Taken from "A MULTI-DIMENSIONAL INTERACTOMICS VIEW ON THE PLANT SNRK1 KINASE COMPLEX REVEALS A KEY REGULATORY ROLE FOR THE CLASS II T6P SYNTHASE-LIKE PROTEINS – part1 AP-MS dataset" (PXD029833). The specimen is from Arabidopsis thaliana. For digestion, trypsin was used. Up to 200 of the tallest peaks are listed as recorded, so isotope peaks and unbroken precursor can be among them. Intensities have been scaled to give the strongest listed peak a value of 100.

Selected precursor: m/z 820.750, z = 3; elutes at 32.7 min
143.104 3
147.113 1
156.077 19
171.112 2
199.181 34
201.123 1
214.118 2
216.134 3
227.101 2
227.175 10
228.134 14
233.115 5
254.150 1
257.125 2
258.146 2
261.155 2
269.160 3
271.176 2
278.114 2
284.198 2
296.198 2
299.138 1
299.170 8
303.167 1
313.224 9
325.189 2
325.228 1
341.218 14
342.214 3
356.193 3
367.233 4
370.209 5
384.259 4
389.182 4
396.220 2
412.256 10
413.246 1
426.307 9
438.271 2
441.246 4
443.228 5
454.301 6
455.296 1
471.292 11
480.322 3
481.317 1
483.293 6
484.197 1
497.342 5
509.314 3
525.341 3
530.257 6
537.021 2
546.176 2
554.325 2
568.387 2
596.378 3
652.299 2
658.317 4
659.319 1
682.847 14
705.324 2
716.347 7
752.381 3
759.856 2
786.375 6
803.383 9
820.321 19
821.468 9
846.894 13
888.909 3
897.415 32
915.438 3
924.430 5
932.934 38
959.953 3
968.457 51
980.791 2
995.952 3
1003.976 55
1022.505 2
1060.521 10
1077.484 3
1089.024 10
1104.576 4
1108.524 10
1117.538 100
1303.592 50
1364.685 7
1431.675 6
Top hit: LLGGLAAATSSSKPEYQQQSSSLH
Estimated confidence: almost certain
PTMs: none | Formula: C105H170N30O38 | Calculated mass: 2459.2292 Da | Share of listed intensity explained: 78% | Bonds covered: 20 of 23 | Measured neutral mass: 2459.228 Da
Annotation: y22^2 1117.54, y19^2 1003.98, y18^2 968.46, y11 1303.59, y17^2 932.93, a2 199.18, y16^2 897.42, y1 156.08, b4 341.22, int. LGG 228.13, y15^2 846.89, y21^2 1089.02, b2 227.18, y20^2 1060.52, y22-H2O^2 1108.52, a4 313.22, y14^2 803.38, a5 426.31, int. GGLA 299.17, y12^2 716.35, y7 786.38, y5 530.26, y12 1431.68, b5 454.30, y17-NH3^2 924.43, y4 443.23, a6 497.34, y6 658.32, y2 269.16, y18-NH3^2 959.95, b6 525.34, y3 356.19, y16-NH3^2 888.91, b7 596.38, y9 1077.48, int. SK 216.13, y11^2 652.30, int. QQ 257.13, y13^2 759.86, int. LG 171.11, int. PE 227.10, b3 284.20, int. AAA 214.12, int. SL 201.12, int. SSK 303.17, y6 iso1 659.32